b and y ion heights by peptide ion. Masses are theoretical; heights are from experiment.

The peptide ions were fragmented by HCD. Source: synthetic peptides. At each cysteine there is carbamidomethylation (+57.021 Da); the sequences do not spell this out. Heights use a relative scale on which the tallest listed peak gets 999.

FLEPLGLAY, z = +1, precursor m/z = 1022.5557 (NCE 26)
-----
182.081: 2 y1
253.118: 18 y2
261.160: 57 b2
366.202: 4 y3
390.202: 77 b3
423.224: 21 y4
487.255: 54 b4
536.308: 11 y5
600.339: 101 b5
633.361: 999 y6
657.361: 190 b6
762.403: 99 y7
770.445: 413 b7
841.482: 300 b8
875.487: 4 y8
-----

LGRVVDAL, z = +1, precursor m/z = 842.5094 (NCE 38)
-----
171.113: 87 b2
203.139: 49 y2
327.214: 476 b3
426.282: 94 b4
525.351: 94 b5
640.378: 999 b6
711.415: 45 b7
729.425: 699 y7
-----

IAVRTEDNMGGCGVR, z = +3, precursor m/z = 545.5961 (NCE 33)
-----
175.119: 105 y1
185.128: 95 b2
246.123: 47 y4^2
274.187: 16 y2
284.197: 5 b3
331.209: 131 y3
368.665: 5 y7^2
393.211: 9 b7^2
440.298: 18 b4
450.233: 28 b8^2
491.239: 101 y4
515.753: 8 b9^2
541.346: 6 b5
548.261: 252 y5
605.282: 999 y6
670.388: 26 b6
676.296: 42 y12^2
725.830: 270 y13^2
730.835: 6 b14^2
736.323: 110 y7
761.348: 342 y14^2
785.415: 275 b7
850.366: 49 y8
899.458: 523 b8
965.393: 16 y9
1030.499: 18 b9
1087.520: 7 b10
1195.483: 8 y11
-----

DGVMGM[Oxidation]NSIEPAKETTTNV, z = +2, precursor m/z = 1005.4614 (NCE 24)
-----
232.129: 124 y2
272.124: 245 b3
333.177: 147 y3
434.225: 115 y4
792.410: 97 y7
839.377: 138 b16^2
869.903: 257 y16^2
921.380: 122 b9
946.922: 248 b18^2
960.500: 999 y9
1050.423: 519 b10
1089.542: 380 y10
1289.658: 150 y12
1403.701: 163 y13
1576.698: 149 b15
1607.758: 136 y15
1677.746: 174 b16
-----

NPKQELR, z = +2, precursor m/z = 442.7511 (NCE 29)
-----
175.119: 113 y1
212.103: 39 b2
288.203: 225 y2
337.203: 277 y5^2
340.198: 20 b3
385.730: 999 y6^2
417.246: 119 y3
468.257: 7 b4
545.304: 608 y4
597.299: 25 b5
673.399: 245 y5
770.452: 127 y6
-----

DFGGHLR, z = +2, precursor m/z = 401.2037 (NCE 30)
-----
175.119: 186 y1
241.645: 33 y4^2
263.103: 59 b2
270.156: 200 y5^2
288.203: 60 y2
343.690: 176 y6^2
425.262: 59 y3
482.283: 128 y4
539.305: 999 y5
-----

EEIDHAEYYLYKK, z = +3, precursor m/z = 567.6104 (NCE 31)
-----
147.113: 261 y1
219.639: 13 y3^2
259.092: 132 b2
275.208: 396 y2
276.181: 156 y4^2
357.713: 214 y5^2
438.271: 821 y3
439.245: 145 y6^2
539.284: 71 y8^2
551.355: 999 y4
607.814: 408 y9^2
624.262: 15 b5
665.327: 565 y10^2
695.299: 27 b6
714.419: 557 y5
721.869: 620 y11^2
777.859: 157 b12^2
786.391: 107 y12^2
824.342: 58 b7
877.482: 278 y6
987.405: 62 b8
1006.524: 124 y7
1077.562: 163 y8
1150.469: 26 b9
1263.553: 13 b10
-----